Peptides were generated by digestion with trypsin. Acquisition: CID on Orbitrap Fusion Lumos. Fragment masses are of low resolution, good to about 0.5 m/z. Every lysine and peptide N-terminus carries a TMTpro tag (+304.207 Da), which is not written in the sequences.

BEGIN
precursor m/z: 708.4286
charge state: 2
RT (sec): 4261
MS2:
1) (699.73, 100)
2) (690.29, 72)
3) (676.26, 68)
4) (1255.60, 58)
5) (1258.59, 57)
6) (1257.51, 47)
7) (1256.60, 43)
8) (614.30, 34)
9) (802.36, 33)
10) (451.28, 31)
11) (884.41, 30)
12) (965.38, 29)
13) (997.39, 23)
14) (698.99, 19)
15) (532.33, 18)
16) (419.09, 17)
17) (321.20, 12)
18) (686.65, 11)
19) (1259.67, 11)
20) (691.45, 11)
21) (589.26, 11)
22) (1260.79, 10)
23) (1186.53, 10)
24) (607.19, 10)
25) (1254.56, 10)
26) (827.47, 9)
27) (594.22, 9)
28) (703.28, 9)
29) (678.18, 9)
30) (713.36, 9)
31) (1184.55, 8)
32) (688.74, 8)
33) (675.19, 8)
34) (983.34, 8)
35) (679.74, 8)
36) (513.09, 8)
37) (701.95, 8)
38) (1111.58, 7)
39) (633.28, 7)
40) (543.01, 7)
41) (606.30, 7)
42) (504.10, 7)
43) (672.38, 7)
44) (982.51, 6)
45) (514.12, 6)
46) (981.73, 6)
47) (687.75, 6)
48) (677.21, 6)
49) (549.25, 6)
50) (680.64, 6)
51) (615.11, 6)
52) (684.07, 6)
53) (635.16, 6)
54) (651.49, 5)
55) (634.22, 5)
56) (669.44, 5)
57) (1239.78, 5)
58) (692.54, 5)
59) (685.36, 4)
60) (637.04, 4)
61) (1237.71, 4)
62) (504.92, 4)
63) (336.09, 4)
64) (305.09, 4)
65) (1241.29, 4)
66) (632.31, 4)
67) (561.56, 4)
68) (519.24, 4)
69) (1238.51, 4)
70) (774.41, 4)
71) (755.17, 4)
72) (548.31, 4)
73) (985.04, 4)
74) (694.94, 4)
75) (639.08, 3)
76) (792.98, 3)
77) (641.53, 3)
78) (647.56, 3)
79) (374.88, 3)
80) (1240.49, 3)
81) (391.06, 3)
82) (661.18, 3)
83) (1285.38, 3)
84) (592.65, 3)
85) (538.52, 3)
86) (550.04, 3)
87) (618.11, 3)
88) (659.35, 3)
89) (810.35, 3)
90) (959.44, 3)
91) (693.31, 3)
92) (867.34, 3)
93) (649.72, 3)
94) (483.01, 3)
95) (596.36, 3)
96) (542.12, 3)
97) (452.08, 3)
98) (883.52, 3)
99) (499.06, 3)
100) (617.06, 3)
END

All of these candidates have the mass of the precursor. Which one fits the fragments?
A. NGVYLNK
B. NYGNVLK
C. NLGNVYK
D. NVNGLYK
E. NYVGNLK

It is C, NLGNVYK. Matches among the b and y ions: 6 for A, 6 for B, 13 for C, 8 for D and 6 for E.

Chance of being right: 0.99
Explained peaks: 699.73: precursor-H2O++ | 614.30: y2 | 802.36: b5 | 451.28: y1 | 884.41: y5 | 965.38: b6 | 997.39: y6 | 532.33: b2 | 419.09: b1 | 589.26: b3 | 827.47: y4 | 703.28: b4 | 713.36: y3 | 615.11: y2 isotope | 685.36: b4-H2O | 810.35: y4-NH3 | 596.36: y2-H2O | 452.08: y1 isotope